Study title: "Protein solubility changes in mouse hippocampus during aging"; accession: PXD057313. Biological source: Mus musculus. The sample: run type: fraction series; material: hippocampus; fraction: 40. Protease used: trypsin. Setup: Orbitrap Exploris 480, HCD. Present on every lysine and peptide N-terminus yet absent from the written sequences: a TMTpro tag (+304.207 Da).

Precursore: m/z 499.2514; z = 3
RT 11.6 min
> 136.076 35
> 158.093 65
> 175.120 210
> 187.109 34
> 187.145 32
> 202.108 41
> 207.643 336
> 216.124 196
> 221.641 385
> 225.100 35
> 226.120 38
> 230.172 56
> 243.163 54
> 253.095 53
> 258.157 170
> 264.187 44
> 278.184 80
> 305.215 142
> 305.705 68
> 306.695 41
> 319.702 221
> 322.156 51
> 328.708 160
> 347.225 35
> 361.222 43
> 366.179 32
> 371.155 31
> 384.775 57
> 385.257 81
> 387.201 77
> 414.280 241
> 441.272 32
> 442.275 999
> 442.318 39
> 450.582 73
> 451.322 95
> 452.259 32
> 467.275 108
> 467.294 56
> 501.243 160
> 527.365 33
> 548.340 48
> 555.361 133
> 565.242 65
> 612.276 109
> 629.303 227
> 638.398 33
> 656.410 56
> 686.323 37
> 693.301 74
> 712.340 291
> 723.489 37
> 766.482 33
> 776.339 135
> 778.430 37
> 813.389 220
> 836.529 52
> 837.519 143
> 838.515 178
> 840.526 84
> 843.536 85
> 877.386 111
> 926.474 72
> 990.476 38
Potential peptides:
* HLTM(+15.99)QNEM(+15.99)R (99%)
Modifications: oxidation on M4 and oxidation on M8
Elemental formula: C54[13C]7H103N17[15N]2O20S2
Calculated monoisotopic mass: 1494.7244 Da
Precursor mass error: +5.3 ppm
Explained intensity: 55%
Source protein: Plasminogen receptor (KT) (Plgrkt, Q9D3P8)
Neutral mass: 1494.732 Da
Assigned peaks: 158.093 [y1-NH3] | 175.120 [y1] | 221.641 [b1 2+] | 258.157 [y2-CH4SO] | 278.184 [b2 2+] | 305.215 [tag ion] | 319.702 [b3-H2O 2+] | 322.156 [y2] | 328.708 [b3 2+] | 387.201 [y3-CH4SO] | 414.280 [a1] | 442.275 [b1] | 501.243 [y4-CH4SO] | 527.365 [a2] | 555.361 [b2] | 565.242 [y4] | 629.303 [y5-CH4SO] | 638.398 [b3-H2O] | 656.410 [b3] | 693.301 [y5] | 776.339 [y6-CH4SO] | 877.386 [y7-CH4SO] | 990.476 [y8-CH4SO]